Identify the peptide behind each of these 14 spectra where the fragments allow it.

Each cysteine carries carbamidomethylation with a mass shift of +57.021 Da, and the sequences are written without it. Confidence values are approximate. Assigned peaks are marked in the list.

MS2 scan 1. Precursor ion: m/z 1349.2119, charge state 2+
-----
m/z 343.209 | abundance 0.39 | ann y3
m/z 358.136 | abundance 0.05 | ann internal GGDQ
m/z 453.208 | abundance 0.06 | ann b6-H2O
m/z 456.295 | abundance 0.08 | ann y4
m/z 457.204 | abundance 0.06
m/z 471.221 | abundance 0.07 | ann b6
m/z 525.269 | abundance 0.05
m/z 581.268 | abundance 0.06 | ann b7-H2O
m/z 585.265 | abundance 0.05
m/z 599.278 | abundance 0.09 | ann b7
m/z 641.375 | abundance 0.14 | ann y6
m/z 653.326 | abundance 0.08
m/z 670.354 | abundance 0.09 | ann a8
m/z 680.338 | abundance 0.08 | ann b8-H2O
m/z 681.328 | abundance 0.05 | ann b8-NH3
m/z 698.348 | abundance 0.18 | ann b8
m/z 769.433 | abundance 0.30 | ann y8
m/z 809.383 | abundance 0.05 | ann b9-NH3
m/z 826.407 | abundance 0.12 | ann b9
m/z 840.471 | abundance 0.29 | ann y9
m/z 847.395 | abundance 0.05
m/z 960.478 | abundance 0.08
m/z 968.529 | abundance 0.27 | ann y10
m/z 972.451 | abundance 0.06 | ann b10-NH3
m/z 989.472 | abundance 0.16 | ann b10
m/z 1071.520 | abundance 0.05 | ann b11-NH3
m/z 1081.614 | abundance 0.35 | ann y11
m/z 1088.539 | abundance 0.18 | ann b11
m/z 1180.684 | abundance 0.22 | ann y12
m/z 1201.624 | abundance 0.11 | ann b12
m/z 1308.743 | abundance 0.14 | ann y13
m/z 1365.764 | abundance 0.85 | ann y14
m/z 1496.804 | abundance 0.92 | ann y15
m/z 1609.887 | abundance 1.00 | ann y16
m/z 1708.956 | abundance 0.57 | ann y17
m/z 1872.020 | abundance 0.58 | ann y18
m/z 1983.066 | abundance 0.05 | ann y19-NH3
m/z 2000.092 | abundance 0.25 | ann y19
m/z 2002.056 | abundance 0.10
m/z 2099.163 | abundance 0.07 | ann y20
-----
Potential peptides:
* AGIGGDQVQYVIMGQVLQAGAGQIPAR, 99%

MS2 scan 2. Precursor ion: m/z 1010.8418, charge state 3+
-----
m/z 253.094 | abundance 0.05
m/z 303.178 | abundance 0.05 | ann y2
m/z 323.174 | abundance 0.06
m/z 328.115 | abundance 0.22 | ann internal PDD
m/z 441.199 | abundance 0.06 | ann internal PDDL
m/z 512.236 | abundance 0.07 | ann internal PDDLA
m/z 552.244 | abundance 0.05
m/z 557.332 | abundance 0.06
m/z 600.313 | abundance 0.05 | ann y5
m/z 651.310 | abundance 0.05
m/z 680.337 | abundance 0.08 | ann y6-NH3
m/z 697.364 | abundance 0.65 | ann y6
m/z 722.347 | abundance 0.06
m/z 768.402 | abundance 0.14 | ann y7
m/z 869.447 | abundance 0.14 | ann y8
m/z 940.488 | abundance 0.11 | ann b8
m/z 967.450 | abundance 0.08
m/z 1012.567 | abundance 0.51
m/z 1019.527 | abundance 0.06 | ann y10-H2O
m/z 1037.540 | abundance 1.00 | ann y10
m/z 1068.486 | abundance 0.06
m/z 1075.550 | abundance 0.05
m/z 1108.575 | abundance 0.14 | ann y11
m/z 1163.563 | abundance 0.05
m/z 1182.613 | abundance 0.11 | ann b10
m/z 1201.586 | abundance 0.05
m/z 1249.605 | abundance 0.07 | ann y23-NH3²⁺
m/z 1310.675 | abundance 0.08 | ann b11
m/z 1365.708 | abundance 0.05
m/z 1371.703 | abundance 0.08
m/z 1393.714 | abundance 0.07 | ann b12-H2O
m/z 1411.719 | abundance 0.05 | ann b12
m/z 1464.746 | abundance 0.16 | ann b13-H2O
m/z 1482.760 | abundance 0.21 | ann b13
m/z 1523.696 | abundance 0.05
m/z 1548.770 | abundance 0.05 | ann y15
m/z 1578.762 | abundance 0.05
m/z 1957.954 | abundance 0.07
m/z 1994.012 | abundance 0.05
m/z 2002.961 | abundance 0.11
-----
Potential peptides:
* TITVTTWHLEQTAPDDLAPATAPPAEQR, 90%

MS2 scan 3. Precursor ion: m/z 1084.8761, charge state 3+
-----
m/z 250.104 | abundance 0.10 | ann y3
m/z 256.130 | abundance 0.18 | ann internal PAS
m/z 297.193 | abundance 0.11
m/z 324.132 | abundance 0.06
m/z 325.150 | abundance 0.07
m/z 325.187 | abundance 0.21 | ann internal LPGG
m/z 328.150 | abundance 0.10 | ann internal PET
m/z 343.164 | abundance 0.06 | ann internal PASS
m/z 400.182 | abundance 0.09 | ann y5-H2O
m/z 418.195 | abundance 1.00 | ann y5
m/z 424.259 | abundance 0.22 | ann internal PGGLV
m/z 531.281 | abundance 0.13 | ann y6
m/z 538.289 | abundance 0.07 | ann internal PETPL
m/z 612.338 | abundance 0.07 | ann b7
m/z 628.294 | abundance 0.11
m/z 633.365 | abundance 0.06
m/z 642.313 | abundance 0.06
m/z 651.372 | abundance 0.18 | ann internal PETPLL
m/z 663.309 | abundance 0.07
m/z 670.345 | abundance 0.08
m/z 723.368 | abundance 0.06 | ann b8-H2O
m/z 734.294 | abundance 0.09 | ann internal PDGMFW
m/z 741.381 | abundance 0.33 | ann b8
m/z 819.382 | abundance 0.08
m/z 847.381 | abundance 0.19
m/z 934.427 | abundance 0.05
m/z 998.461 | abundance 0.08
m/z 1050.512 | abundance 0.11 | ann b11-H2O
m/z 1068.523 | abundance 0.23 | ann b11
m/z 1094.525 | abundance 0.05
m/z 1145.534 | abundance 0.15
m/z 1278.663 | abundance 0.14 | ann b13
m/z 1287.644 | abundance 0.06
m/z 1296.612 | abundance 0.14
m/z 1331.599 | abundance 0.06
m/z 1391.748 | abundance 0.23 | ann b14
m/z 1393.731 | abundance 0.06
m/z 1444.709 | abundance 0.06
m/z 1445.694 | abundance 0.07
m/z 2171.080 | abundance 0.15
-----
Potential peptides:
* ALLGADAEPETPLLPGGLVSSPDGMFWLPASSG, 90%

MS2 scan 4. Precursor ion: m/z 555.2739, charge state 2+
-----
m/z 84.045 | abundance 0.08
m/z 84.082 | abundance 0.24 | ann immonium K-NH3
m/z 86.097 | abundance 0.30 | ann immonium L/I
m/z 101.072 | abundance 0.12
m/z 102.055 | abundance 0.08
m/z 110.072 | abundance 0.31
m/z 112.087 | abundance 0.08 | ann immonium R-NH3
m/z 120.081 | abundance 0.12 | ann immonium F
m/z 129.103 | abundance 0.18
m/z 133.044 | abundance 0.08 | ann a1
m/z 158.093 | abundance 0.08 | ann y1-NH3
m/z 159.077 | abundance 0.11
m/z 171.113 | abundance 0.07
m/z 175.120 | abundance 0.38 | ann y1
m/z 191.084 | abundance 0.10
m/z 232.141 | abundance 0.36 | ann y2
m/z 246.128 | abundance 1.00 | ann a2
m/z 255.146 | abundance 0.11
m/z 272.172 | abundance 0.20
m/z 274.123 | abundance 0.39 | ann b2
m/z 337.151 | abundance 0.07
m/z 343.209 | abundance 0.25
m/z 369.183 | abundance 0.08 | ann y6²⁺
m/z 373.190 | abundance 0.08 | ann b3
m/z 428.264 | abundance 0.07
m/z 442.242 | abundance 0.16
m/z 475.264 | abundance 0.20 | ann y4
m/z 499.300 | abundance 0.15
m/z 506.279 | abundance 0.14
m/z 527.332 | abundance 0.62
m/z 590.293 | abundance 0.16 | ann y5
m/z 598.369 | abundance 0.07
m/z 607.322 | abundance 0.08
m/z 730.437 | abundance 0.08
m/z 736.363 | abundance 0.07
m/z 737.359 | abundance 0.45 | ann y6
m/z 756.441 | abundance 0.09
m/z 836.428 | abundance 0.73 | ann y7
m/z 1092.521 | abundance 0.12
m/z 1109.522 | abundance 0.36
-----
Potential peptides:
* CIVFDKDGR, 99%

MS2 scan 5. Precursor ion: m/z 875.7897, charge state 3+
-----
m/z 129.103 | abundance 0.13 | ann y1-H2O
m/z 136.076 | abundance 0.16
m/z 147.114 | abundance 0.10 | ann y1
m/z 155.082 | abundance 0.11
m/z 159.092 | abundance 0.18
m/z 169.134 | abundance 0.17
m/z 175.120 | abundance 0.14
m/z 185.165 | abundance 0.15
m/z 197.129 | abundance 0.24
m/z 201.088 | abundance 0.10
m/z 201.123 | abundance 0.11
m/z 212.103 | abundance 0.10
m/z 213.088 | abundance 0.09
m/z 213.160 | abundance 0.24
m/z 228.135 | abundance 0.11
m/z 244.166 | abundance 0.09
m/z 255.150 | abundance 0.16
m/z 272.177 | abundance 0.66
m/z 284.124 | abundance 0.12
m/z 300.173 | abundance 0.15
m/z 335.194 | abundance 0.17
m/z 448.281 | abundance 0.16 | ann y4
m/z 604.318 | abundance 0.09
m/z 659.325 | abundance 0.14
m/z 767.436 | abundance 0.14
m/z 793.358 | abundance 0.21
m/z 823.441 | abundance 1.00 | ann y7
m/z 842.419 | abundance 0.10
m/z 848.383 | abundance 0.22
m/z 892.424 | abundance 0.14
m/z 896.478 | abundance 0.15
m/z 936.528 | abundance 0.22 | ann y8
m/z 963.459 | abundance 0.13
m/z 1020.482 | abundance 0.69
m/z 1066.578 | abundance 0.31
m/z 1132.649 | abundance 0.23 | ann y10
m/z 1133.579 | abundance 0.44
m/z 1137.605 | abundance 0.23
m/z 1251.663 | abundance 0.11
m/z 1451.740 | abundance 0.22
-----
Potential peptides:
* GDNPGFLALHNTQQPVIPMFTSLK, 60%
* anything else, 40%

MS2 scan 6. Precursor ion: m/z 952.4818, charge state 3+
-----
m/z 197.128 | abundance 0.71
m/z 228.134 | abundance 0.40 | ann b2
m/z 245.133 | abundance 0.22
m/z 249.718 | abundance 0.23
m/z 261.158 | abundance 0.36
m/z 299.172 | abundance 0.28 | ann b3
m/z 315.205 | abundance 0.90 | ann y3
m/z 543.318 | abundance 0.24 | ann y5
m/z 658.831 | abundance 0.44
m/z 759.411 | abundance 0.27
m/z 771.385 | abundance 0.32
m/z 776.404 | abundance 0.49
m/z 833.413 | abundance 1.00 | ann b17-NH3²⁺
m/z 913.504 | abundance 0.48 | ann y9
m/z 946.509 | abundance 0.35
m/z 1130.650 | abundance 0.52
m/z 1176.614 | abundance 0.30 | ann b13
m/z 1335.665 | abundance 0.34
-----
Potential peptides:
* NLAVGHGLNAATGEYVDM[Oxidation]IAEGIIDPAK, 60%
* anything else, 40%

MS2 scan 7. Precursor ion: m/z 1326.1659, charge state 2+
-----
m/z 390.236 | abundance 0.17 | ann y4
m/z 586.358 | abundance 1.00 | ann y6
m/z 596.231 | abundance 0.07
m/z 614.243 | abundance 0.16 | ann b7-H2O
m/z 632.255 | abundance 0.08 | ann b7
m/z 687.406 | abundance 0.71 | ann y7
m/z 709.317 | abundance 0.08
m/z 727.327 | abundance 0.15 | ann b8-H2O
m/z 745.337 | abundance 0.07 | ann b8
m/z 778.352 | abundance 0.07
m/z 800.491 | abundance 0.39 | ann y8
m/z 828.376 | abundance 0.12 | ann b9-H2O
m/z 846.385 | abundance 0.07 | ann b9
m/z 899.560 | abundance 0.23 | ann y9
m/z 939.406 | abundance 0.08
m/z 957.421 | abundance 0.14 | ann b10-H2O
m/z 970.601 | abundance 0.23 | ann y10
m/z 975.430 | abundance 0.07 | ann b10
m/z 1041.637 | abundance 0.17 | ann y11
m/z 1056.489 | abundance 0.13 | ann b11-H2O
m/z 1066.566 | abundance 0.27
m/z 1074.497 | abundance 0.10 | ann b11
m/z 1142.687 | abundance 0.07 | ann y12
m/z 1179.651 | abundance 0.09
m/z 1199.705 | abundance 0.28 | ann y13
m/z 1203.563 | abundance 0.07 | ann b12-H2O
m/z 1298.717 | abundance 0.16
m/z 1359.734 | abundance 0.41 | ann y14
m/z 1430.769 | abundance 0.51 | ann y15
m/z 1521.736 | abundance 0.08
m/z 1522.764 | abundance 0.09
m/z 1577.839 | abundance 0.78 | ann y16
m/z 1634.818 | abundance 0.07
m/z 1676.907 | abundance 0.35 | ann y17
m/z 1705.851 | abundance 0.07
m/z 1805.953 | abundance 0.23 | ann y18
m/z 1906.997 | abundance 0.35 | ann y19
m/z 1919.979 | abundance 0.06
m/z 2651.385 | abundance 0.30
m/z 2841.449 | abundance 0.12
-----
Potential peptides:
* AATEDGSLTEVFACGTAAVITPVGSVK, 99%

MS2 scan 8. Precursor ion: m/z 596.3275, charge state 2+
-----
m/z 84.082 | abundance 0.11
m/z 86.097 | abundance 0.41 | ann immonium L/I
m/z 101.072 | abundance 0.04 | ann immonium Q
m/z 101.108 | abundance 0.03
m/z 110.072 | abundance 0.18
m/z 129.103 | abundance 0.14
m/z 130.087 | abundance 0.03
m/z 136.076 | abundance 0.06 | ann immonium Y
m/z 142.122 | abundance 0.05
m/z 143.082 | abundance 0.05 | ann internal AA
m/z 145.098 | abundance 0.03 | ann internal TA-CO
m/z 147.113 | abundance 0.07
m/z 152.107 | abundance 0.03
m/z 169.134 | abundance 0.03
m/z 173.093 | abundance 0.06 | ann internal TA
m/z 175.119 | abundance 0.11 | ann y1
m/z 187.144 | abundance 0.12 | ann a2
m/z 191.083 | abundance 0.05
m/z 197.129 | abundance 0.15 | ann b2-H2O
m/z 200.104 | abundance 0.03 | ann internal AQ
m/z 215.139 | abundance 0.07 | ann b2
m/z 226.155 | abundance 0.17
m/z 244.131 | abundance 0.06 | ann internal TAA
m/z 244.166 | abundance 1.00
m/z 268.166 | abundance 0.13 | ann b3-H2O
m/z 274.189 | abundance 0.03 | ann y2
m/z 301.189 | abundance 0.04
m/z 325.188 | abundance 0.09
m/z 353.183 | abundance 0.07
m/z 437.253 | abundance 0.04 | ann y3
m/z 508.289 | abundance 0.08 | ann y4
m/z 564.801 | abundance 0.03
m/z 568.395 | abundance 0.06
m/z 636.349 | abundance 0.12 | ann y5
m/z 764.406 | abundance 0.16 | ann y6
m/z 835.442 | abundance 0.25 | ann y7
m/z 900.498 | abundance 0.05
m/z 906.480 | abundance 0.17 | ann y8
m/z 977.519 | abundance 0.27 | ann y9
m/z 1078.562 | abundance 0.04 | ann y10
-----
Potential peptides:
* LTAAAQQAYVR, 99%

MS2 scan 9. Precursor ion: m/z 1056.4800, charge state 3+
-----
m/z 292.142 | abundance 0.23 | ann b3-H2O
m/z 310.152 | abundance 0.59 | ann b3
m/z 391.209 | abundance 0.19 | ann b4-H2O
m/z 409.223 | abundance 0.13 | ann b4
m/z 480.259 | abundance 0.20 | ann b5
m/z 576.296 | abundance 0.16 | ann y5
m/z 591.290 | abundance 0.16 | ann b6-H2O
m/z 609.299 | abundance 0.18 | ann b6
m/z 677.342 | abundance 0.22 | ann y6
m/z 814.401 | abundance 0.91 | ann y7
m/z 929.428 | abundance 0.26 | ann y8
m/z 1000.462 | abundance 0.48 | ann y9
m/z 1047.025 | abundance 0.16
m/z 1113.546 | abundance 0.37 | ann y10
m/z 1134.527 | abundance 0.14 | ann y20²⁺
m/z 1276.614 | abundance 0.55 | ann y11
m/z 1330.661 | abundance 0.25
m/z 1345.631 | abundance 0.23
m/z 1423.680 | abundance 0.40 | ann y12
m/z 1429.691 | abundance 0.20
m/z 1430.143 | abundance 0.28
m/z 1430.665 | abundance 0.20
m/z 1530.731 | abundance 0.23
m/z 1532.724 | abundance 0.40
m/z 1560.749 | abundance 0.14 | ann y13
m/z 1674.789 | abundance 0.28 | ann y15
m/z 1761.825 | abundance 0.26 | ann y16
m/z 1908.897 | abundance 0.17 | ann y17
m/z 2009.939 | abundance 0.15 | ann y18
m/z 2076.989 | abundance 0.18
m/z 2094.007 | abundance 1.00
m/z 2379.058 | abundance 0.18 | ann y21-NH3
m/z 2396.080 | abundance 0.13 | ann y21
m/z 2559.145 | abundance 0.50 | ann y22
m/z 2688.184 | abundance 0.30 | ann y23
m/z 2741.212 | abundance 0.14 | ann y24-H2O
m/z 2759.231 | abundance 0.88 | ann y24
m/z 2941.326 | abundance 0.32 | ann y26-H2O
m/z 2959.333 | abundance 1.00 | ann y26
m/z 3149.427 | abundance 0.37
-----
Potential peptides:
* AHTVAEYQEETFSGGHFYLADHTAAVCR, 99%

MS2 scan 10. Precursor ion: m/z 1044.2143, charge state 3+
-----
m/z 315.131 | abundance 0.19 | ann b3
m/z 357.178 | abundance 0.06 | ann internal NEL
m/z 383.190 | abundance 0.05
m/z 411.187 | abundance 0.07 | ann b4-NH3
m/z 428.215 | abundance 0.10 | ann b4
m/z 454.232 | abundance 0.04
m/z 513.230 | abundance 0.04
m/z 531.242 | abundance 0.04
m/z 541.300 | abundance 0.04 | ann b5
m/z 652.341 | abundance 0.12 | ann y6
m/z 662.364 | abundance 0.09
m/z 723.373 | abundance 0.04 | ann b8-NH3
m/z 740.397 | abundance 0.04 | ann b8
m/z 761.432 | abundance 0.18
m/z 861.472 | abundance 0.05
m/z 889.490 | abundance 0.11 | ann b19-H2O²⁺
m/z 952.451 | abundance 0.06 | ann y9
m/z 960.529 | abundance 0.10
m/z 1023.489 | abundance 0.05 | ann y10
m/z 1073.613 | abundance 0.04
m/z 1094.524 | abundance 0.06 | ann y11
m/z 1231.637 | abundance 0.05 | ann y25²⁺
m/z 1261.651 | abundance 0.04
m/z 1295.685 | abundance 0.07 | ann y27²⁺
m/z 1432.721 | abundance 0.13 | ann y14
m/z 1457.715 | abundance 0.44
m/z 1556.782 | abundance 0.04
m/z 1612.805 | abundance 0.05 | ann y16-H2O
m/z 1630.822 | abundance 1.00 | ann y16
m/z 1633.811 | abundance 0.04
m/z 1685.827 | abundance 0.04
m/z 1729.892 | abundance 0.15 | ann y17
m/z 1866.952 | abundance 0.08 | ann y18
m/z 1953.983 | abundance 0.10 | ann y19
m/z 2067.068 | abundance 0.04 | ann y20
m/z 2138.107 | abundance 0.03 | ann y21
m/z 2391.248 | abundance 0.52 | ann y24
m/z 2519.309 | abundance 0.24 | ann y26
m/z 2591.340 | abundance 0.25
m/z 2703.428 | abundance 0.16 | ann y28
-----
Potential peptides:
* ANELLAGAPGVALSHVPTPLQAAGQDASYVGR, 99%

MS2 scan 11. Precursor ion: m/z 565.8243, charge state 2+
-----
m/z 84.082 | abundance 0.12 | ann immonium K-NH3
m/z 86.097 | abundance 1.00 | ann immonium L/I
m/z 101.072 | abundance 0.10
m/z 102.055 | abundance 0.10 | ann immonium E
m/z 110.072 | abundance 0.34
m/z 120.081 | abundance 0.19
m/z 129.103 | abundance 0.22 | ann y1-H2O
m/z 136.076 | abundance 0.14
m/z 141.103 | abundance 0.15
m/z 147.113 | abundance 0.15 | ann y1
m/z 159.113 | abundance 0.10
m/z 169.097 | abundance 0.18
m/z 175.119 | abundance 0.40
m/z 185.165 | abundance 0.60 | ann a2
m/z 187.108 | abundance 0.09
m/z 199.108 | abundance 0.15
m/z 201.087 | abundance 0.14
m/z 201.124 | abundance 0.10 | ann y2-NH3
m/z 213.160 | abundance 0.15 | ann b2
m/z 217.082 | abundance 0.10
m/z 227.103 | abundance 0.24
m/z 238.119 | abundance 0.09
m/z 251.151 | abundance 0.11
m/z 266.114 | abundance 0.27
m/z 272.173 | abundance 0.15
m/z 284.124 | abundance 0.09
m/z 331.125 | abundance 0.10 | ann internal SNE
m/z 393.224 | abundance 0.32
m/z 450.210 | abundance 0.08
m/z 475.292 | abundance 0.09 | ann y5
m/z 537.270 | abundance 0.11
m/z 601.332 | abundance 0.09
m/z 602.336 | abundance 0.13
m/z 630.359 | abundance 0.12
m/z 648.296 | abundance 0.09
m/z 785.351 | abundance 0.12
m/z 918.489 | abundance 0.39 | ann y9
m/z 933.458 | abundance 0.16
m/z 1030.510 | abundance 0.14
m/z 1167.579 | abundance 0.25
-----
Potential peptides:
* LVSNELASVAK, 90%

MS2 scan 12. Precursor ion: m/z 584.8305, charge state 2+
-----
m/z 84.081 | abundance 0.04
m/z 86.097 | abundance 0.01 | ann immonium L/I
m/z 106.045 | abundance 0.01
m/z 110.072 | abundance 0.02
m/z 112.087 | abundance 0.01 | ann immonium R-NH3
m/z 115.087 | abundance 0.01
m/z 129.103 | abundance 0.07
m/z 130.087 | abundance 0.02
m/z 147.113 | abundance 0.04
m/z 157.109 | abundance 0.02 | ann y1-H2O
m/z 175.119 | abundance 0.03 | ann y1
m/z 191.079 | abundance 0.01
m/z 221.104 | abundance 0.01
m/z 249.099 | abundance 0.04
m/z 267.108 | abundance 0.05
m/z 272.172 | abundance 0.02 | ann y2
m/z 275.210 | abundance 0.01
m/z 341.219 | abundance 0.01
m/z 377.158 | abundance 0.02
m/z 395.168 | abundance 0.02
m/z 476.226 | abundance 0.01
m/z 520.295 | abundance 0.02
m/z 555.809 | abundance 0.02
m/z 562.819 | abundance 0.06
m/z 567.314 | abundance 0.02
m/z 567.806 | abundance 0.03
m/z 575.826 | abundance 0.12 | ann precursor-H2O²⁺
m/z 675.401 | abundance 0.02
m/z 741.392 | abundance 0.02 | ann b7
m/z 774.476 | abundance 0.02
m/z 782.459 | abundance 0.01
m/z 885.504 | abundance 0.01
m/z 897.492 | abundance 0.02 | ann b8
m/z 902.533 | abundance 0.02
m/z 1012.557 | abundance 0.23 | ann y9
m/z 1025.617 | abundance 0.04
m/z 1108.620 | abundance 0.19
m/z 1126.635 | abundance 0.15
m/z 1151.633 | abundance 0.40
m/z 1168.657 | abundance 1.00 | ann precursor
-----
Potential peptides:
* RISGTPERPR, 90%

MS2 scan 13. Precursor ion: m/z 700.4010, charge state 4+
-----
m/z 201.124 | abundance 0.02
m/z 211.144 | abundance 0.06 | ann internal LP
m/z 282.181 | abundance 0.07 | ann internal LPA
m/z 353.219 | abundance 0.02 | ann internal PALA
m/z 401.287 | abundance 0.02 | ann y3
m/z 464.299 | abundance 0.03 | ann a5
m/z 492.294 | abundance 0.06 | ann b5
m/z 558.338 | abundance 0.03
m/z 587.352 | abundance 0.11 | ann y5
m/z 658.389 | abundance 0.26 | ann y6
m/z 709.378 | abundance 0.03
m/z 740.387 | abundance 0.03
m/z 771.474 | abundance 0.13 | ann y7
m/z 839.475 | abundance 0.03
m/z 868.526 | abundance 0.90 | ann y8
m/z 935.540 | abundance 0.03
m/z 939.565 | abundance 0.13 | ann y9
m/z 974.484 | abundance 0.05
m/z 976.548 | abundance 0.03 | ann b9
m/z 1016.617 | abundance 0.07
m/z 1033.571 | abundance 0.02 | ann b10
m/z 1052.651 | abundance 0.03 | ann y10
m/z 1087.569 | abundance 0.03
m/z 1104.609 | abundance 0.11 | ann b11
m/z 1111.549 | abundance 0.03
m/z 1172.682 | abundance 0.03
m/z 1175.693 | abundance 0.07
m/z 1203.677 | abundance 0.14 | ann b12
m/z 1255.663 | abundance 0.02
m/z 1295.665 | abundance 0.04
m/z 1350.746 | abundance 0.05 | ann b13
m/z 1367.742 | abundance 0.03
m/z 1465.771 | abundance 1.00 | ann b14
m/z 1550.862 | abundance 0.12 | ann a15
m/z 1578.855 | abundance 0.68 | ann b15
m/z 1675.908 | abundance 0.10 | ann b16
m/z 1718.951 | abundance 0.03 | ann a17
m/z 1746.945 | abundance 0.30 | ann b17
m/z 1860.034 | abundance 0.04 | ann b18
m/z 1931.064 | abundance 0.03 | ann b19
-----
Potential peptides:
* VALAHPHLHGAVFDLPALAPLAGELIR, 99%

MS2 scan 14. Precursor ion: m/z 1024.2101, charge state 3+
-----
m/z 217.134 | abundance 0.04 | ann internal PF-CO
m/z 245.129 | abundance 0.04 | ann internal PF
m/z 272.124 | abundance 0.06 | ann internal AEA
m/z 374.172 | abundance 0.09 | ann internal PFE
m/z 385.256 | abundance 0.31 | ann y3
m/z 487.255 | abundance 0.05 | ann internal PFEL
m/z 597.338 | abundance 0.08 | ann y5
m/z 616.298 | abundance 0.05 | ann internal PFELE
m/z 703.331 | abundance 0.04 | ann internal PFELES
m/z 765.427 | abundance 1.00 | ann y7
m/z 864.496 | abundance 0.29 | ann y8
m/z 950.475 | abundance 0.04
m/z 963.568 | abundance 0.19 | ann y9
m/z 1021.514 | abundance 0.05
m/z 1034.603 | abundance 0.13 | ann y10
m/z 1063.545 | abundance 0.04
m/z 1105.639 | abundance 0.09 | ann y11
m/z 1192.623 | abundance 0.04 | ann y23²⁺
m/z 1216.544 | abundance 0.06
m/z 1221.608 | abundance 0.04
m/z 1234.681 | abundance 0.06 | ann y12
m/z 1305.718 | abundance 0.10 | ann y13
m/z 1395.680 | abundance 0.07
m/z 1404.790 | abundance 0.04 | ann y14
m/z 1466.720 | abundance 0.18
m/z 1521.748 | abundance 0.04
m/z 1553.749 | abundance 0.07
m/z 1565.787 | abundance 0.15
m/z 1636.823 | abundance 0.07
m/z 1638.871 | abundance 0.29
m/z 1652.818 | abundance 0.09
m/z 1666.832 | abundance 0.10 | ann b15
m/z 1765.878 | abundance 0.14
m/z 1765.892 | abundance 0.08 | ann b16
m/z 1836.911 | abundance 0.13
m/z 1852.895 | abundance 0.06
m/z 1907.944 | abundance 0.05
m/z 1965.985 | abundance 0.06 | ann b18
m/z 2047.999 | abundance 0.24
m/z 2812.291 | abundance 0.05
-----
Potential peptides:
* ISPFELESALLEHEAVAEAAVVPAPDPLR, 90%

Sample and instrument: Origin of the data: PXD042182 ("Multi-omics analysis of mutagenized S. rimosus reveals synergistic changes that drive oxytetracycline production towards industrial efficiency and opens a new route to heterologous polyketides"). Sample from Streptomyces rimosus subsp. rimosus. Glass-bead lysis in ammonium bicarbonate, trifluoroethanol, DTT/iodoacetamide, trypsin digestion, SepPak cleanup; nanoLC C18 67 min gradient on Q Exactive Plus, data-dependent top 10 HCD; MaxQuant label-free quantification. The protein sample was treated with trypsin for digestion. Fragments with a clear isotope pattern were recalculated as singly charged ions.